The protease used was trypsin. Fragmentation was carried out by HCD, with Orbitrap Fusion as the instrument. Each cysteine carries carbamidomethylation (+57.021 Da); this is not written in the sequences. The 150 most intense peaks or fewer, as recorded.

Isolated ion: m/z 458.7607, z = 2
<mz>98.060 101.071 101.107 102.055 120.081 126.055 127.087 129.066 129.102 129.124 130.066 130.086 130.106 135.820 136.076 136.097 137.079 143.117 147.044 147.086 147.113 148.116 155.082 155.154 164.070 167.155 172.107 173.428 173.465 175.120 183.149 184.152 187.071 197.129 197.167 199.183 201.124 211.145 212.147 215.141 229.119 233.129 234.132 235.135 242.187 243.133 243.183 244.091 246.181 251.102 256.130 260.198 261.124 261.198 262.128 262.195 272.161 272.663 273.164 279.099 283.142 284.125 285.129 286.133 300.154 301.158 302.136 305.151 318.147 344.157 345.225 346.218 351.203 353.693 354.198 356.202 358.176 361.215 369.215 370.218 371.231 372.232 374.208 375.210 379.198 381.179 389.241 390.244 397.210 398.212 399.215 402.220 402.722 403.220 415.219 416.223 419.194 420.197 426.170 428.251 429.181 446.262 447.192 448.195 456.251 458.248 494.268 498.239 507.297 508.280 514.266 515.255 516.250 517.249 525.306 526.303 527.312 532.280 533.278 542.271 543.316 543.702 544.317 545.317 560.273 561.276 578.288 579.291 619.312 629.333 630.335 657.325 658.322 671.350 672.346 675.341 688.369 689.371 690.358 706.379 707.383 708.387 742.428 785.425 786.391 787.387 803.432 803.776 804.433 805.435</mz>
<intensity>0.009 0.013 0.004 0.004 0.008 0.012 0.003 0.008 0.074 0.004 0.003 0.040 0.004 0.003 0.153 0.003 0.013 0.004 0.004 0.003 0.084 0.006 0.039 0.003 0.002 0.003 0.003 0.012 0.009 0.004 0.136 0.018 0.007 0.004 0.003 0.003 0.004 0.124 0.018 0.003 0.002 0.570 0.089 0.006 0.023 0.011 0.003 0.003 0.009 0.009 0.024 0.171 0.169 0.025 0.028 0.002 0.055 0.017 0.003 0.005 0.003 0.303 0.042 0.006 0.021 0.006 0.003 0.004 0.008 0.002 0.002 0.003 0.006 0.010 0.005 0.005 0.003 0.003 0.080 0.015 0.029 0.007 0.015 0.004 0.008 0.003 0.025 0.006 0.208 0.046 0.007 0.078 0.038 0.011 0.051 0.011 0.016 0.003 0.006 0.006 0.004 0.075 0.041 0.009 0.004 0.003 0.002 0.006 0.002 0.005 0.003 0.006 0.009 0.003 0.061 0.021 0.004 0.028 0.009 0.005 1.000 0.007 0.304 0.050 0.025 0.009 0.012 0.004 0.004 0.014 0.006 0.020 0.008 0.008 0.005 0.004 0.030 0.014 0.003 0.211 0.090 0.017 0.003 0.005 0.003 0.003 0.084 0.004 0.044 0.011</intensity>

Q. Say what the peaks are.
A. 147.11 y1, 260.20 y2, 389.24 y3, 446.26 y4, 543.32 y5, 272.16 y5^2, 706.38 y6, 353.69 y6^2, 803.43 y7, 402.22 y7^2, 211.15 b2, 374.21 b3, 657.33 b6, 129.10 y1-H2O, 130.09 y1-NH3, 242.19 y2-H2O, 371.23 y3-H2O, 428.25 y4-H2O, 525.31 y5-H2O, 688.37 y6-H2O, 785.43 y7-H2O, 356.20 b3-H2O, 183.15 a2, 629.33 a6, 127.09 internal-PG-CO, 155.08 internal-PG, 187.07 internal-GE, 215.14 internal-EL-CO, 233.13 internal-PY-CO, 243.13 internal-EL, 261.12 internal-PY, 284.13 internal-PGE, 300.15 internal-GEL, 318.15 internal-YPG, 358.18 internal-PYP, 397.21 internal-PGEL, 447.19 internal-YPGE, 101.11 Imm-K, 102.06 Imm-E, 136.08 Imm-Y, 137.08 Imm-Y 13C, 148.12 y1 13C, 184.15 a2 13C, 212.15 b2 13C, 234.13 internal-PY-CO 13C, 235.14 internal-PY-CO 13C2, 262.13 internal-PY 13C, 272.66 y5^2 13C, 273.16 y5^2 13C2, 285.13 internal-PGE 13C, 286.13 internal-PGE 13C2, 301.16 internal-GEL 13C, 354.20 y6^2 13C, 372.23 y3-H2O 13C, 375.21 b3 13C, 390.24 y3 13C, 398.21 internal-PGEL 13C, 399.22 internal-PGEL 13C2, 402.72 y7^2 13C, 403.22 y7^2 13C2, 448.20 internal-YPGE 13C, 544.32 y5 13C, 545.32 y5 13C2, 630.34 a6 13C, 689.37 y6-H2O 13C, 707.38 y6 13C, 708.39 y6 13C2, 804.43 y7 13C, 805.44 y7 13C2

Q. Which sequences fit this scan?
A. LPYPGELK, probability 99%

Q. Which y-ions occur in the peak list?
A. y1, y2, y3, y4, y5, y6 and y7.